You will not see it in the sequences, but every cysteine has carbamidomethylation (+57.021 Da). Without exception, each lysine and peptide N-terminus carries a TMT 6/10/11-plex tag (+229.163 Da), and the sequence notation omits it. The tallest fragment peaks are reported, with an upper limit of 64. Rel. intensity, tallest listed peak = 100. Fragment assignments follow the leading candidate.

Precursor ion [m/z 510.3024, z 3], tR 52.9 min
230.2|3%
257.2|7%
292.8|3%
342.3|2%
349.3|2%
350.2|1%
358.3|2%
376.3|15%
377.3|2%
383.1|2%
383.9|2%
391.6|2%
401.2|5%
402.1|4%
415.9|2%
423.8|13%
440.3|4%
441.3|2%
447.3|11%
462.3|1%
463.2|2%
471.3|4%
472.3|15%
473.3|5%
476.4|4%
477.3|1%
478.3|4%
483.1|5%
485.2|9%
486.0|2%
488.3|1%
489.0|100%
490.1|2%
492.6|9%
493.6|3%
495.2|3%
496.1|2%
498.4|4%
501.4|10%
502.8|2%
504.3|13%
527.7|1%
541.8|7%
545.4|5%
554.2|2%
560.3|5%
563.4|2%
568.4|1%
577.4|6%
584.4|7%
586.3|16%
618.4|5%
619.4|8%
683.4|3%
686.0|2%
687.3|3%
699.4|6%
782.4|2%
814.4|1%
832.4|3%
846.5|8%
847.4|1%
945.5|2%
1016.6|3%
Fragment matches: 376.3 y_1, 257.2 y_2 2+, 584.4 y_3, 292.8 y_3 2+, 683.4 y_4, 342.3 y_4 2+, 472.3 y_6 2+, 471.3 b_2, 699.4 b_4, 846.5 b_5, 423.8 b_5 2+, 945.5 b_6, 1016.6 b_7, 586.3 b_3 or y_8 2+, 504.3 precursor-H2O 3+, 377.3 y_1 iso1, 847.4 b_5 iso1
Likeliest peptide: QIDIM[+15.9949]VAHK (0.99)
Monoisotopic mass: 1527.8849 Da
Intensity explained: 31%
Bond coverage: 7 of 8
Source protein: Centrosomal protein of 63 kDa (CEP63, Q96MT8)
Position in protein: 31-39
Protein's organism: Homo sapiens
Precursor neutral mass: 1527.885 Da

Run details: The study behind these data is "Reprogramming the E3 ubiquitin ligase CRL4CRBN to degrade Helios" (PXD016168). The biological material was derived from Homo sapiens. Experimental condition: run type: fraction series; strain: Jurkat; material: cells; health: T-cell acute lymphoblastic leukemia cell line; time: 4 hours; tmt channels: vehicle (DMSO) x3, ALV1 1 µM, ALV2 1 µM; fraction: 2. The enzyme used for digestion was trypsin. Fragmentation by CID; spectra measured on Orbitrap Fusion Lumos. Fragment tolerance: 0.5 m/z.